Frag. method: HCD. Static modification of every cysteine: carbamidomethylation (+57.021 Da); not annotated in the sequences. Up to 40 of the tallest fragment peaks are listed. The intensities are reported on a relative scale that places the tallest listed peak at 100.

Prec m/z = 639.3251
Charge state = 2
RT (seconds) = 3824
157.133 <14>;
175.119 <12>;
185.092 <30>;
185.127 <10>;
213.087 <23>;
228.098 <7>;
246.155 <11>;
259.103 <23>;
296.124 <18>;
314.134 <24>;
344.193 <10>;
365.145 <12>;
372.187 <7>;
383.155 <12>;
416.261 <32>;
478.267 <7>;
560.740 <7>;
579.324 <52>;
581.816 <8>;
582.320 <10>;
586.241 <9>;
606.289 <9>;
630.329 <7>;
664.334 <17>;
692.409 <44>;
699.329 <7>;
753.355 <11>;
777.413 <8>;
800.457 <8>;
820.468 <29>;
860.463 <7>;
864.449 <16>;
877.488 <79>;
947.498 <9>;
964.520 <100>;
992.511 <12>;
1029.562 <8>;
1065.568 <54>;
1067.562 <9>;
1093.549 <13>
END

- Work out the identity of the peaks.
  {"y1 +R": 175.12, "y2 +A": 246.16, "y4 +GL": 416.26, "y5 +Y": 579.32, "y6 +L": 692.41, "y7 +Q": 820.47, "y8 +G": 877.49, "y9 +S": 964.52, "y10 +T": 1065.57, "y11 2+ +P": 581.82, "b2 +DP": 213.09, "b3 +T": 314.13, "b6 +SGQ": 586.24, "b7 +L": 699.33, "y8-NH3": 860.46, "y9-NH3": 947.50, "b3-H2O": 296.12, "b4-H2O": 383.16, "a2": 185.09, "internal LA-CO": 157.13, "internal LA": 185.13, "y11 2+ iso1": 582.32}

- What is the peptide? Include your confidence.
  DPTSGQLYGLAR (high)

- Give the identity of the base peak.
  mz=964.520; ion=y9; description=the last 9 residues (SGQLYGLAR), charge 1+